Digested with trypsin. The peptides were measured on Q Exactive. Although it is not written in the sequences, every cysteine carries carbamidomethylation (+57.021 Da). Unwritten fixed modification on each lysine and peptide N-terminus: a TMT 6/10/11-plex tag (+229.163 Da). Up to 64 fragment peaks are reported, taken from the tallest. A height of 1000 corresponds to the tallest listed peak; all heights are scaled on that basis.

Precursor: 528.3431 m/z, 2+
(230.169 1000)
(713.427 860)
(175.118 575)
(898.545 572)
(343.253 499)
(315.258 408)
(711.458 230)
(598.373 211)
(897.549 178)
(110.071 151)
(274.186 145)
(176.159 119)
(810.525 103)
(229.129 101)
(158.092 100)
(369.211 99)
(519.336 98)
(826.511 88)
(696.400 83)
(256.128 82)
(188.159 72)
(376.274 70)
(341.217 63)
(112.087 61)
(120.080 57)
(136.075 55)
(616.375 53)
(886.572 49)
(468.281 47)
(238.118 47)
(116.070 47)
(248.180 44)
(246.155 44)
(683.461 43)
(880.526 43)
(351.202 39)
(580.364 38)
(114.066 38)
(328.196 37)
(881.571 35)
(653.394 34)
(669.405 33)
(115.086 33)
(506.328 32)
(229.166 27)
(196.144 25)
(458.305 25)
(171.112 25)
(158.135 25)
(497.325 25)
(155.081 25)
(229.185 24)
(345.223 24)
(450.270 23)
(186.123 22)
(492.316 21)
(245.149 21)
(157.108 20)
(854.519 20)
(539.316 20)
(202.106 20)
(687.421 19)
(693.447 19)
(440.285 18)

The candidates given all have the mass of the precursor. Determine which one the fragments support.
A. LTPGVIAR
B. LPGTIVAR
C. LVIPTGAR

B, which is LPGTIVAR.

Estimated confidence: 99%
Peaks accounted for: 112.087 immonium R-NH3 | 155.081 int(PG) | 157.108 y1-H2O | 158.092 y1-NH3 | 171.112 int(VA) | 175.118 y1 | 229.129 y2-NH3 | 230.169 whole tag | 238.118 int(PGT-H2O) | 246.155 y2 | 256.128 int(PGT) | 315.258 a1 | 328.196 y3-NH3 | 343.253 b1 | 345.223 y3 | 369.211 int(PGTI) | 458.305 y4 | 468.281 int(PGTIV) | 497.325 b3 | 519.336 prec-H2O^2+ | 539.316 int(PGTIVA) | 580.364 b4-H2O | 598.373 b4 | 616.375 y6 | 683.461 a5 | 693.447 b5-H2O | 696.400 y7-NH3 | 711.458 b5 | 713.427 y7 | 810.525 b6